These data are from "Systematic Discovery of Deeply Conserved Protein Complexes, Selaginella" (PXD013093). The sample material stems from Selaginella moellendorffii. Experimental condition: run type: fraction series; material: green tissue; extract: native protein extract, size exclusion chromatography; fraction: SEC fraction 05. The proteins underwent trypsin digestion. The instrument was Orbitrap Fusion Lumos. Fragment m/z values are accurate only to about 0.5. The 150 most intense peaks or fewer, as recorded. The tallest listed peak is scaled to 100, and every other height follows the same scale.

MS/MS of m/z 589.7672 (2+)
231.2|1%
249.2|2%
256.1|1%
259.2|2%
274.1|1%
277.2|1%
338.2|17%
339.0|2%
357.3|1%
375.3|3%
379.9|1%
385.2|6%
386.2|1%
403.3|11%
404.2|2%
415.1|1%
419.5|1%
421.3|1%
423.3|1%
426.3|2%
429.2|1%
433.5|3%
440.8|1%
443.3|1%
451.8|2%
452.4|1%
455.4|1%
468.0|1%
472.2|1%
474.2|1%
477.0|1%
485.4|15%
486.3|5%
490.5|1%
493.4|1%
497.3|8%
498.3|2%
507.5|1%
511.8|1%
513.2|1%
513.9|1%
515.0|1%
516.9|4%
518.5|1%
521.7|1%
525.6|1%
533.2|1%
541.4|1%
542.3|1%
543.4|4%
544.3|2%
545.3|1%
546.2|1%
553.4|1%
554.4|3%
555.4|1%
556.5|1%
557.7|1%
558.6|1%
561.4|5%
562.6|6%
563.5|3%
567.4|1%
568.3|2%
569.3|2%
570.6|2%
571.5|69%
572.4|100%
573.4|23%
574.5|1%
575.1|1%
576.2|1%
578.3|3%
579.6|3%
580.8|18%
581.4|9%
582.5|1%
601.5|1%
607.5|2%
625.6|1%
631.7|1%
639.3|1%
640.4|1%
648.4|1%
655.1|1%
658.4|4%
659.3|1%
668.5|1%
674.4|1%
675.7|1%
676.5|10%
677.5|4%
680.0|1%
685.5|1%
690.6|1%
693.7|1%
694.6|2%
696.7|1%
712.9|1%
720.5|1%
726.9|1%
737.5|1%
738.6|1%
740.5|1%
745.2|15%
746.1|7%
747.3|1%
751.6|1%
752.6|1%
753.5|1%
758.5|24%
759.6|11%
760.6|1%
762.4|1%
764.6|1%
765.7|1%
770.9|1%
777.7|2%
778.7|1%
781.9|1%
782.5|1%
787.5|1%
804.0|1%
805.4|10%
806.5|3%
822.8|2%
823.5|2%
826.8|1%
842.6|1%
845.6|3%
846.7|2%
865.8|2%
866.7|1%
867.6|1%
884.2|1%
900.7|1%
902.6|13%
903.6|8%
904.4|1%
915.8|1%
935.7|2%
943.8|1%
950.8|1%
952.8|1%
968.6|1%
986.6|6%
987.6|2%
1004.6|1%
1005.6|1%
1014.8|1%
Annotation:
ion	m/z
y2	338.2
y3	485.4
y4	572.4
y5	758.5
y6	845.6
y7	902.6
y7++	451.8
y4-H2O	554.4
b4-H2O	403.3
b6-H2O	676.5
b8-H2O	986.6
a2	249.2
prec-H2O++	580.8
b4-H2O isotope	404.2
y3 isotope	486.3
y4-H2O isotope	555.4
y4 isotope	573.4
b6-H2O isotope	677.5
y5 isotope	759.6
y6 isotope	846.7
y7 isotope	903.6
b8-H2O isotope	987.6
Peptide matches:
- EFGSWSFYR 0.99
Modified residues: none
Precursor mass error: +0.5 ppm
Share of listed intensity explained: 51%
Neutral mass: 1177.520 Da
Order taken from the database: E1-F2, Y8-R9